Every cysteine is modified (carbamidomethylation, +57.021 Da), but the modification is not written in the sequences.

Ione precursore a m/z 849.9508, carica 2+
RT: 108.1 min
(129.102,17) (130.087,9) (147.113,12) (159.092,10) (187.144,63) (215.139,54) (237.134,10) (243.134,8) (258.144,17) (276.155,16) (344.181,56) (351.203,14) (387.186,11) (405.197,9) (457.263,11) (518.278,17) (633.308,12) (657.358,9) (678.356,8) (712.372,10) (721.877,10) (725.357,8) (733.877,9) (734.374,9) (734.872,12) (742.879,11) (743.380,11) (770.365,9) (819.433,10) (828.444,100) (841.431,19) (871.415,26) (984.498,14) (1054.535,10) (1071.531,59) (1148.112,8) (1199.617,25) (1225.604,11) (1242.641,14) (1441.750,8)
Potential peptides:
  TIEIK[Carbamyl]SITHDIEEK (prob. 0.98)
Chemical formula: C73H123N19O27 | Share of listed intensity explained: 71% | Cleavages seen: 12 of 13 | Protein's organism: Homo sapiens | Precursor neutral mass: 1697.887 Da | Order not fixed by the main ion series: T1-I2
What each peak is:
mz,ion
147.113,y1
276.155,y2
405.197,y3
518.278,y4
633.308,y5
770.365,y6
871.415,y7
984.498,y8
1071.531,y9
1242.641,y10
678.356,y11(2+)
742.879,y12(2+)
215.139,b2
344.181,b3
457.263,b4
712.372,b12(2+)
129.102,y1-H2O
130.087,y1-NH3
258.144,y2-H2O
387.186,y3-H2O
1225.604,y10-NH3
733.877,y12-H2O(2+)
734.374,y12-NH3(2+)
187.144,a2
841.431,parent-NH3(2+)
243.134,internal IE
734.872,y12-NH3(2+) isotope
743.380,y12(2+) isotope

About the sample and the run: The specimen is from Homo sapiens. Experimental condition: strain: LoVo. Digestion enzyme: trypsin. Precursor fragmentation: HCD.